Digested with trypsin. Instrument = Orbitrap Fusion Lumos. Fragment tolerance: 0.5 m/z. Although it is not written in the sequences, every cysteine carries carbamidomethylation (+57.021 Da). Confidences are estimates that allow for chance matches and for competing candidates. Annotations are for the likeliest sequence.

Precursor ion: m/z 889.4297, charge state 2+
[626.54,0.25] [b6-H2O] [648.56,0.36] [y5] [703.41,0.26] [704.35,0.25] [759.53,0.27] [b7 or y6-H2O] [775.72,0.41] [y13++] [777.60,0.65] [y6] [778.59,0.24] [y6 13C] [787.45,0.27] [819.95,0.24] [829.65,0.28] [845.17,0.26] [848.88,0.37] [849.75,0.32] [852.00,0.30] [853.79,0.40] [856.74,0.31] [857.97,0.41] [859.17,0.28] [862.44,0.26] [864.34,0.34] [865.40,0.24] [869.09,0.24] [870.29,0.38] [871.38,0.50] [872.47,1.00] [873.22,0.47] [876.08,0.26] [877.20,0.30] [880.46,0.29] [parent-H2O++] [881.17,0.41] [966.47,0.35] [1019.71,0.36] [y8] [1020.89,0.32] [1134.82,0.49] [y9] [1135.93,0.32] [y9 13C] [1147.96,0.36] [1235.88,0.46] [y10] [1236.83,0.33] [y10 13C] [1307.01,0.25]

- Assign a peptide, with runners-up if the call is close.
  LDQDATDEIEQM[+15.9949]LLK
ID confidence: 0.99

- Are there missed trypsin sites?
  No.

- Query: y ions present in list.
  y5, y6, y8, y9, y10 and y13.

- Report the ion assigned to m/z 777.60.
  The m/z 777.60 peak is y6, meaning the last 6 residues (EQMLLK), charge 1+.